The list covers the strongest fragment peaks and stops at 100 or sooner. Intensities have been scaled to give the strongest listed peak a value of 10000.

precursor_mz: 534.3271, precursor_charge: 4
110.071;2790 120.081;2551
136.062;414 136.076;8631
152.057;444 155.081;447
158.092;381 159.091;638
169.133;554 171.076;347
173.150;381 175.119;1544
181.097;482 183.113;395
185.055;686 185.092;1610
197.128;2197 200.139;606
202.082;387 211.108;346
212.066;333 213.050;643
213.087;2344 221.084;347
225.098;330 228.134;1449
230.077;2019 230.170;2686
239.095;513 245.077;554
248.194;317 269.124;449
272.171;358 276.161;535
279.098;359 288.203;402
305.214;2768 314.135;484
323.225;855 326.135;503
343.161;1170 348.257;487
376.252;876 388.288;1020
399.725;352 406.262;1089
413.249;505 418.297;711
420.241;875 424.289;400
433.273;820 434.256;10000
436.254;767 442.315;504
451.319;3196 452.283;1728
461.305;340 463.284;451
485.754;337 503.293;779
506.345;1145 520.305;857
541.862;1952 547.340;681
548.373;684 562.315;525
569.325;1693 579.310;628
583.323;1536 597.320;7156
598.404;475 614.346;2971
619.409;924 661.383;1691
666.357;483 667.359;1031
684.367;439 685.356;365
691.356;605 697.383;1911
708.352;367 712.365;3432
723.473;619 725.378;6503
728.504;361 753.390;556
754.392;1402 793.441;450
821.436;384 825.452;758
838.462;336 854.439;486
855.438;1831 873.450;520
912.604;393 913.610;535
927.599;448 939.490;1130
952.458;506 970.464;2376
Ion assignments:
| m/z | ion |
|---|---|
| 451.319 | y1 |
| 442.315 | y2^2 |
| 506.345 | y3^2 |
| 541.862 | y4^2 |
| 598.404 | y5^2 |
| 452.283 | b1 |
| 583.323 | b2 |
| 712.365 | b3 |
| 825.452 | b4 |
| 939.490 | b5 |
| 424.289 | a1 |
| 684.367 | a3 |
| 120.081 | Imm-F |
| 305.214 | whole tag |
Sequence: (+304.21)-FMELNLAQK(+304.21)K(+304.21), probability 0.99
Modifications: a TMTpro tag on the N-terminus, a TMTpro tag on K9 and a TMTpro tag on K10
Chemical formula: C79[13C]21H167N17[15N]6O24S
Calculated mass: 2133.2802 Da
Error: -0.4 ppm
Matched intensity: 18%
Bond coverage: 9 of 9
From protein: Prefoldin subunit 3 (VBP1, P61758)
Taxon: Homo sapiens
Precursor neutral mass: 2133.279 Da

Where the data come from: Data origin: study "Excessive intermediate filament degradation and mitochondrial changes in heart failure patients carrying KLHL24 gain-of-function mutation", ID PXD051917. Sample: Homo sapiens. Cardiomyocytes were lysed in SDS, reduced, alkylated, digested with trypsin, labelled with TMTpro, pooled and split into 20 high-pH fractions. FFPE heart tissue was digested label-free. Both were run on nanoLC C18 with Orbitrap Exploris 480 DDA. The peptides come from proteins digested with trypsin. The peptide ions were fragmented by HCD; the mass spectrometer was Orbitrap Exploris 480.